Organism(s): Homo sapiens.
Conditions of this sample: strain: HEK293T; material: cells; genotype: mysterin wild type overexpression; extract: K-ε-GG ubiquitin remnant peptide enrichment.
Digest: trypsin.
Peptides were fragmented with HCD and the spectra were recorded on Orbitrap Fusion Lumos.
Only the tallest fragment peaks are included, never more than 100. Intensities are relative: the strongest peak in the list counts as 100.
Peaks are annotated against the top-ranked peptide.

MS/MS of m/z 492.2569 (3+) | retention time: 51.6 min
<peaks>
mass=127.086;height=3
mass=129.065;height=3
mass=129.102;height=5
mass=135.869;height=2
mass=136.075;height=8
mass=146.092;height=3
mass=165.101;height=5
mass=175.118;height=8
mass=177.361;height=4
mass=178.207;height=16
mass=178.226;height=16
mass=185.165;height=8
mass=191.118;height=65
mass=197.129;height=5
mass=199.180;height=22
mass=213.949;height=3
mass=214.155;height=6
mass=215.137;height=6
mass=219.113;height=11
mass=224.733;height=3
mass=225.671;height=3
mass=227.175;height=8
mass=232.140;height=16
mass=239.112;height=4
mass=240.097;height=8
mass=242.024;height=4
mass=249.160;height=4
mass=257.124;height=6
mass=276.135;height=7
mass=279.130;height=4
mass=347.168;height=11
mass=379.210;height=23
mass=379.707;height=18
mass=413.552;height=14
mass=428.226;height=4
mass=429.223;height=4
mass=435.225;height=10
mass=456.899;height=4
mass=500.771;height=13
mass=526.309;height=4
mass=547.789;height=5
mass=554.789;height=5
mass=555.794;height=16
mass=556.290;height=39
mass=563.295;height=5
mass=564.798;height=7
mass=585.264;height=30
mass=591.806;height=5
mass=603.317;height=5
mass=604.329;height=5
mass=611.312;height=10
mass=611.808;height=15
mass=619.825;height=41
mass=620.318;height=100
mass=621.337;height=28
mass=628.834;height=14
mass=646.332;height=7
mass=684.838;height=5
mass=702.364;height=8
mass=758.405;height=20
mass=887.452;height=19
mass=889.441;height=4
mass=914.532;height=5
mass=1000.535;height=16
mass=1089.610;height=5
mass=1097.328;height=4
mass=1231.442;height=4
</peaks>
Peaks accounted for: 175.118 (y1 +R), 232.140 (y2 +G), 379.210 (y3 +F), 621.337 (y4 +K[GG]), 758.405 (y5 +H), 379.707 (y5++), 887.452 (y6 +E), 1000.535 (y7 +L), 500.771 (y7++), 564.798 (y8++ +Q), 628.834 (y9++ +Q), 702.364 (y10++ +F), 219.113 (b2 +AF), 347.168 (b3 +Q), 604.329 (y4-NH3), 435.225 (y6-H2O++), 555.794 (y8-H2O++), 556.290 (y8-NH3++), 619.825 (y9-H2O++), 620.318 (y9-NH3++), 191.118 (a2), 257.124 (int QQ), 276.135 (int FQ)
Plausible peptides: {"AFQQLEHK[GG]FGR": 0.99}
Mods: a diglycine remnant of ubiquitin on K8 | Mass error: +0.8 ppm | Intensity explained: 63% | Bond coverage: 10 of 10 | Protein's organism: Homo sapiens